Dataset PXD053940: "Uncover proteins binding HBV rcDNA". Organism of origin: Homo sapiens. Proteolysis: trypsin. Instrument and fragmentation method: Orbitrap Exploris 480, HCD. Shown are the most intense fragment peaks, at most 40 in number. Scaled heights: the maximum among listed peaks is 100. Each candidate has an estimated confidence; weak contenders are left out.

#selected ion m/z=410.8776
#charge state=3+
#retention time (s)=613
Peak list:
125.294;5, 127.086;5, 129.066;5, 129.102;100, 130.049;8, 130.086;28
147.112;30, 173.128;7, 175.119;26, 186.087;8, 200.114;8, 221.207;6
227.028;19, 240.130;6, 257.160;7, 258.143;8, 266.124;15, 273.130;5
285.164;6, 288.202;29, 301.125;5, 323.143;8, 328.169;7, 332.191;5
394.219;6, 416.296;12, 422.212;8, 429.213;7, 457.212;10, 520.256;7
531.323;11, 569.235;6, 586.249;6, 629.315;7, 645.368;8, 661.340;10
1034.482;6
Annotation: 175.12 is y1, 200.11 is b1, 257.16 is y4-H2O 2+, 288.20 is y2, 328.17 is b2, 416.30 is y3, 429.21 is a3, 457.21 is b3, 531.32 is y4, 569.24 is b4-NH3, 586.25 is b4, 645.37 is y5
Peptide matches:
* (carb)-RQEENDKLR: probable
Modified residues: carbamylation on the N-terminus
Elemental formula: C48H83N19O19
Theoretical neutral mass: 1229.6113 Da
Mass error: -0.2 ppm
Bonds covered: 8 of 8
Organism: Homo sapiens
Measured neutral mass: 1229.611 Da
Stretches of unproven order: none